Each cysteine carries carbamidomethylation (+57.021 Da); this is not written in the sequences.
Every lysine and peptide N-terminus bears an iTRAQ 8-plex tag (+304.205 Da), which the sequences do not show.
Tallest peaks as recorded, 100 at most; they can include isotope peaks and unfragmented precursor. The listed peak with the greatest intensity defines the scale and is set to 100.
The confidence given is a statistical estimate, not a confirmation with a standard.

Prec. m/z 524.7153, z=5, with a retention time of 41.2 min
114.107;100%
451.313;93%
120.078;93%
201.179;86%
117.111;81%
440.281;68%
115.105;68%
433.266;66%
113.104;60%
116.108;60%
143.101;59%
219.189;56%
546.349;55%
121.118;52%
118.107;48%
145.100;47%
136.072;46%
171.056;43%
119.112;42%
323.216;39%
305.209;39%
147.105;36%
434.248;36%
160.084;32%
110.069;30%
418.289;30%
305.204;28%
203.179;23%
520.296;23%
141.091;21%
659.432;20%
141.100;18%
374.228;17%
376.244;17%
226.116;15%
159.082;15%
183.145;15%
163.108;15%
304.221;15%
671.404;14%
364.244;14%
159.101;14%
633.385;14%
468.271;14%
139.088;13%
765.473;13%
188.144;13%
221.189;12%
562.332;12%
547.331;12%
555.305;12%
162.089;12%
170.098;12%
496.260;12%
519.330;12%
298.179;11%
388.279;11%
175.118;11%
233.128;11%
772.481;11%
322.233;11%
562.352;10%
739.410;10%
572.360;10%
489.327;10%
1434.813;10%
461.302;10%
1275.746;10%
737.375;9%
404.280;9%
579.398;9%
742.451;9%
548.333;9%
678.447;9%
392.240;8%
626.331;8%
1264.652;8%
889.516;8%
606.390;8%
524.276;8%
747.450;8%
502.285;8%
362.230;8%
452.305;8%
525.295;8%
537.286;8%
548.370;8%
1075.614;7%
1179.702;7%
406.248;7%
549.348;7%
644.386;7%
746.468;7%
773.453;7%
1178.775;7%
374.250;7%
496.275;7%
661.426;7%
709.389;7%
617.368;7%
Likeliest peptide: SQLLKDPQVLFAGYK (confidence 90%)
Chemical formula: C101[13C]21H199N28[15N]3O31
Intensity explained: 33%
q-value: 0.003
Precursor neutral mass: 2618.540 Da
Order not shown by the fragments: D6-L10, G13-Y14
Interpreted peaks:
  113.104 reporter
  114.107 reporter
  115.105 reporter
  116.108 reporter
  117.111 reporter
  118.107 reporter
  119.112 reporter
  121.118 reporter
  305.209 cleaved tag
  364.244 a1
  392.240 b1
  451.313 y1
  502.285 b2-H2O
  520.296 b2
  633.385 b3
  671.404 y3
  742.451 y4
  746.468 b4
  889.516 y5
  1178.775 b5

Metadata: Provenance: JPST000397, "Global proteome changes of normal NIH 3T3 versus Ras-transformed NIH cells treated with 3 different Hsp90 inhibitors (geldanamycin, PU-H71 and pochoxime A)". organism=Mus musculus. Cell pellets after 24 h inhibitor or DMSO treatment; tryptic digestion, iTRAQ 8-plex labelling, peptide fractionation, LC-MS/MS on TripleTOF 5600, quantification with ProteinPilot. Recorded for this sample: material: cultured fibroblast cells; time: 24 h treatment; medium: DMEM with 10% fetal bovine serum; mixed in run: normal NIH-3T3 and Ras-transformed NIH-3T3 cells treated with vehicle (DMSO), geldanamycin, PU-H71 or pochoxime A. Protease for the digest: trypsin. MS used: TripleTOF 5600.